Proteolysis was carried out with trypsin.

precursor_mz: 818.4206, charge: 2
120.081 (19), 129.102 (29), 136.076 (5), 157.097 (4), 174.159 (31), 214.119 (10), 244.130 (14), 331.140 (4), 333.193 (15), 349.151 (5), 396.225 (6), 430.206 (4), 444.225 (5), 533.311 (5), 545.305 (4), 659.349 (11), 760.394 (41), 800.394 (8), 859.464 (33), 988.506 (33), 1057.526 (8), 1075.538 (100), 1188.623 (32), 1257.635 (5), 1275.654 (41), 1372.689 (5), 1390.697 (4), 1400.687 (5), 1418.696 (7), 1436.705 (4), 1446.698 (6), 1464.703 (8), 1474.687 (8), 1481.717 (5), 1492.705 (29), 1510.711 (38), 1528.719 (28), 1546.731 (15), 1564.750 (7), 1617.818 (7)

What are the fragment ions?
m/z 1075.538: y9+
m/z 1275.654: y11+
m/z 760.394: y6+
m/z 859.464: y7+
m/z 988.506: y8+
m/z 1188.623: y10+
m/z 129.102: a2+
m/z 120.081: immonium F
m/z 659.349: y5+
m/z 214.119: b3+
m/z 1057.526: y9-H2O+
m/z 349.151: internal-GGFS
m/z 1257.635: y11-H2O+
m/z 545.305: y4+
m/z 430.206: b5-H2O+
m/z 157.097: b2+

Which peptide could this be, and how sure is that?
VGGFSLSEVTNEQIR [99%]

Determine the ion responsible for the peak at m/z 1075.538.
That's y9+ at m/z 1075.538, in other words the last 9 residues (SEVTNEQIR), charge 1+.